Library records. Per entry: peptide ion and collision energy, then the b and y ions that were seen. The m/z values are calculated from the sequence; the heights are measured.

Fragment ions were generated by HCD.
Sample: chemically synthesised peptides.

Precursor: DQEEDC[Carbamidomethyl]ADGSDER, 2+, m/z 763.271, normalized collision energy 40
304.162;100 = y2
563.242;76 = y5
244.093;65 = b2
909.337;38 = y8
1024.364;37 = y9
175.119;34 = y1
678.269;30 = y6
749.306;26 = y7
1282.449;21 = y11
1153.406;21 = y10
373.135;16 = b3
419.188;10 = y3

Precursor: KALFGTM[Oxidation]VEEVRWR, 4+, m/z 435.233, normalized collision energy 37
487.264;100 = y7^2+
308.688;80 = y4^2+
437.730;56 = y6^2+
175.119;41 = y1
373.209;23 = y5^2+
361.198;23 = y2
313.223;21 = b3
517.313;21 = b5
560.782;13 = y8^2+
460.292;12 = b4
618.361;8 = b6
874.453;7 = y6
616.368;6 = y4
309.684;6 = b6^2+
259.153;5 = y3^2+
745.410;5 = y5
561.779;5 = b10^2+
200.139;4 = b2
973.521;3 = y7

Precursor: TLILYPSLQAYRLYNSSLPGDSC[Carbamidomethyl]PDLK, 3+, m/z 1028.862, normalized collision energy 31
1241.108;100 = y22^2+
988.440;71 = y9
215.139;63 = b2
328.223;60 = b3
1322.639;30 = y23^2+
719.339;24 = y6
472.277;22 = y4
260.197;18 = y2
441.307;17 = b4
1379.181;17 = y24^2+
494.724;9 = y9^2+
1092.523;8 = y19^2+
147.113;6 = y1
1192.581;6 = y21^2+
1389.631;4 = y13
1275.589;4 = y12
1188.557;3 = y11
632.307;3 = y5
1101.525;3 = y10
891.388;3 = y8
604.370;2 = b5

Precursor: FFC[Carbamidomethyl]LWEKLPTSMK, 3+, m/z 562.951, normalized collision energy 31
563.286;100 = y5
696.854;67 = y11^2+
770.389;39 = y12^2+
676.370;14 = y6
1119.587;13 = y9
147.113;13 = y1
560.297;11 = y9^2+
616.839;10 = y10^2+
933.507;10 = y8
804.465;10 = y7
295.144;8 = b2
455.175;7 = b3
278.153;5 = y2
282.147;5 = y5^2+
365.185;5 = y3
883.381;3 = b6

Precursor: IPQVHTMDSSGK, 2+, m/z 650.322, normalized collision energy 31
593.780;100 = y11^2+
862.372;29 = y8
961.441;19 = y9
725.313;16 = y7
378.198;13 = y4
1089.499;9 = y10
339.203;7 = b3
624.266;6 = y6
204.134;6 = y2
545.253;5 = y10^2+
147.113;4 = y1
438.271;4 = b4
211.144;4 = b2
1186.552;4 = y11
922.445;4 = b8
291.166;4 = y3
493.225;3 = y5
431.690;3 = y8^2+
481.224;2 = y9^2+
575.330;2 = b5
1153.531;1 = b11
676.378;1 = b6
1009.477;1 = b9
461.726;1 = b8^2+

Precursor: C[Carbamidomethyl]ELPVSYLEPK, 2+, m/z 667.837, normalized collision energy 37
290.081;100 = b2
244.166;49 = y2
932.509;27 = y8
403.165;25 = b3
736.388;16 = y6
147.113;14 = y1
486.292;7 = y4
649.356;6 = y5
835.456;6 = y7
373.208;5 = y3
1045.593;5 = y9
466.758;3 = y8^2+
418.232;1 = y7^2+
500.217;1 = b4

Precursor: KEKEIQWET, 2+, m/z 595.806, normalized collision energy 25
536.277;100 = b8^2+
756.425;40 = b6
942.504;38 = b7
628.366;20 = b5
435.187;16 = y3
471.756;15 = b7^2+
1071.547;13 = b8
1062.510;11 = y8
120.066;9 = y1
249.108;9 = y2
563.246;9 = y4
515.282;7 = b4
933.468;7 = y7
386.240;5 = b3
258.145;4 = b2
676.330;3 = y5
378.716;1 = b6^2+

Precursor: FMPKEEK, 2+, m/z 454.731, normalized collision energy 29
630.346;100 = y5
315.676;30 = y5^2+
279.116;9 = b2
381.197;7 = y6^2+
405.198;7 = y3
761.386;7 = y6
276.155;6 = y2
533.293;5 = y4
147.113;4 = y1
633.307;2 = b5

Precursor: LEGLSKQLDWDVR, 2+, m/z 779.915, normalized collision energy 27
274.187;100 = y2
1285.642;58 = b11
658.852;54 = y11^2+
575.294;39 = y4
1146.590;38 = y9
931.463;32 = y7
984.536;31 = b9
300.155;25 = b3
803.405;24 = y6
1059.558;23 = y8
690.321;22 = y5
175.119;15 = y1
1316.696;13 = y11
573.799;13 = y9^2+
243.134;6 = b2
756.425;5 = b7
530.283;5 = y8^2+

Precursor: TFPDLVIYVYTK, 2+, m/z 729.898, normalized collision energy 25
605.840;100 = y10^2+
1210.672;40 = y10
249.123;17 = b2
786.440;15 = y6
673.356;9 = y5
885.508;7 = y7
998.592;6 = y8
1113.619;3 = y9
411.224;3 = y3
510.292;3 = y4
679.374;2 = y11^2+
248.160;1 = y2
147.113;1 = y1
574.287;1 = b5

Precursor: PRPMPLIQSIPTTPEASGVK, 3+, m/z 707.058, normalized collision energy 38
692.391;100 = b6
986.515;89 = y10
687.367;68 = y7
805.475;51 = b7
147.113;24 = y1
482.254;21 = b4
290.157;21 = b5^2+
1020.566;20 = b9
461.272;19 = y5
788.415;17 = y8
390.235;17 = y4
254.161;17 = b2
403.241;14 = b7^2+
889.463;14 = y9
493.761;12 = y10^2+
346.699;11 = b6^2+
467.271;8 = b8^2+
590.314;8 = y6
1186.631;7 = y12
1133.650;7 = b10

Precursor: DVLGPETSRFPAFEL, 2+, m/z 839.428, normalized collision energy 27
215.103;100 = b2
647.327;96 = y11^2+
576.303;65 = y5
1350.669;56 = y12
1293.647;54 = y11
675.838;52 = y12^2+
1102.553;45 = b10
732.380;43 = y13^2+
328.187;41 = b3
385.208;36 = b4
723.371;34 = y6
966.504;32 = y8
1067.552;31 = y9
1270.643;28 = b12
408.213;27 = y3
955.484;25 = b9
709.359;24 = b13^2+
261.145;24 = y2
773.880;20 = b14^2+
635.825;20 = b12^2+
1417.711;14 = b13
879.472;13 = y7
132.102;8 = y1
1196.595;6 = y10
600.306;6 = b11^2+
712.351;5 = b7
1463.753;5 = y13
611.304;3 = b6
551.780;2 = b10^2+
482.261;2 = b5
479.250;2 = y4
478.246;2 = b9^2+

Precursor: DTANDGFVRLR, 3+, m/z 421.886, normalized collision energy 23
524.288;100 = y9^2+
488.770;33 = y8^2+
217.082;10 = b2
374.235;9 = y6^2+
431.748;5 = y7^2+
574.812;3 = y10^2+
175.119;1 = y1
345.724;1 = y5^2+
288.119;1 = b3
222.656;1 = y3^2+
272.190;1 = y4^2+
402.162;1 = b4
288.203;1 = y2

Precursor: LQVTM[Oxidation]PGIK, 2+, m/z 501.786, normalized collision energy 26
761.423;100 = y7
242.150;62 = b2
662.354;32 = y6
414.271;15 = y4
889.481;8 = y8
341.218;7 = b3
445.244;6 = y8^2+
561.307;4 = y5
147.113;2 = y1
589.301;1 = b5
331.681;1 = y6^2+
381.215;1 = y7^2+
856.460;1 = b8
317.218;1 = y3
260.197;1 = y2